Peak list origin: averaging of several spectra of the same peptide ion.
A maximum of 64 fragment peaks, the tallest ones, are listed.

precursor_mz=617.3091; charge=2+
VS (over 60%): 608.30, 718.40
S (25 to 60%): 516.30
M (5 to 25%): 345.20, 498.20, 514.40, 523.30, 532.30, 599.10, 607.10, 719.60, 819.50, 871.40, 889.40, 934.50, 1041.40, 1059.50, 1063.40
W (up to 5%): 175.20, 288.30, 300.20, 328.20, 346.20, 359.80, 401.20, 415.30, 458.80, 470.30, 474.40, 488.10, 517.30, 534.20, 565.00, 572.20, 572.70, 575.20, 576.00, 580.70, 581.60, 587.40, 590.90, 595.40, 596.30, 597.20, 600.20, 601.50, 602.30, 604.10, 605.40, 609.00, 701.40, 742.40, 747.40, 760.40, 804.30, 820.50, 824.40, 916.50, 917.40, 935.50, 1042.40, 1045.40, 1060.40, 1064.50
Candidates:
1. GIEDTPFEGIR - 0.99
Modified residues: none
Calculated mass: 1232.6037 Da
Bonds covered: 7 of 10
Protein's organism: Schizosaccharomyces pombe
Interpreted peaks:
345.20: y3
474.40: y4
718.40: y6
359.80: y6++
819.50: y7
934.50: y8
1063.40: y9
532.30: y9++
415.30: b4
516.30: b5
760.40: b7
889.40: b8
1059.50: b10
328.20: y3-NH3
916.50: y8-H2O
523.30: y9-H2O++
498.20: b5-H2O
595.40: b6-H2O
871.40: b8-H2O
1041.40: b10-H2O
608.30: parent-H2O++
517.30: b5 isotope
719.60: y6 isotope
820.50: y7 isotope
935.50: y8 isotope
1042.40: b10-H2O isotope
1060.40: b10 isotope
1064.50: y9 isotope

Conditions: The sample was obtained from Schizosaccharomyces pombe. Fragmentation mode: CID. The fragment scans are low resolution (about ±0.5 m/z).